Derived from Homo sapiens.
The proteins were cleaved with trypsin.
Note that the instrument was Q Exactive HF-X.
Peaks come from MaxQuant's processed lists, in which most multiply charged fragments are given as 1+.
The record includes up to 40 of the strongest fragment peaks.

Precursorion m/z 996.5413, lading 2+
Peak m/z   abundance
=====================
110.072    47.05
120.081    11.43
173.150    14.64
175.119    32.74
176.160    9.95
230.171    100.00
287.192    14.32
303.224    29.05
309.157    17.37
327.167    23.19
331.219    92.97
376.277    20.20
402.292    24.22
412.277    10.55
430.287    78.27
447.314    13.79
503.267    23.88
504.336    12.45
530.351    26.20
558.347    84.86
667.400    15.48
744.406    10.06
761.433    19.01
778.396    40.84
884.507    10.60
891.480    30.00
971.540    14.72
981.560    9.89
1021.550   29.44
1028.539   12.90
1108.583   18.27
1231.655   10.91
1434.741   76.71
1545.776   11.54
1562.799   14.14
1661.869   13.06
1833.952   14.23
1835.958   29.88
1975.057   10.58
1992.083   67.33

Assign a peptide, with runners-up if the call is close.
{"[+229.1629]-TVQPTQSPYPTQLFR": 0.99}

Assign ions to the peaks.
{"immonium F": 120.08, "y1": 175.12, "whole tag": 230.17, "a1": 303.22, "internal-QPT-H2O": 309.16, "internal-QPT": 327.17, "b1": 331.22, "a2": 402.29, "b2-H2O": 412.28, "b2": 430.29, "a3": 530.35, "b3": 558.35, "y6-NH3": 744.41, "y6": 761.43, "b6": 884.51, "b7": 971.54, "y8": 1021.55, "y9": 1108.58, "b9": 1231.66, "y12": 1434.74, "y13-NH3": 1545.78, "y13": 1562.80, "y14": 1661.87, "p": 1992.08}

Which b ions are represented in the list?
b1, b2, b3, b6, b7 and b9.

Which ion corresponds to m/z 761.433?
m/z 761.433 represents y6, namely the last 6 residues (PTQLFR), charge 1+.

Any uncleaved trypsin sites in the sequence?
No.

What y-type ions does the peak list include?
y1, y6, y8, y9, y12, y13 and y14.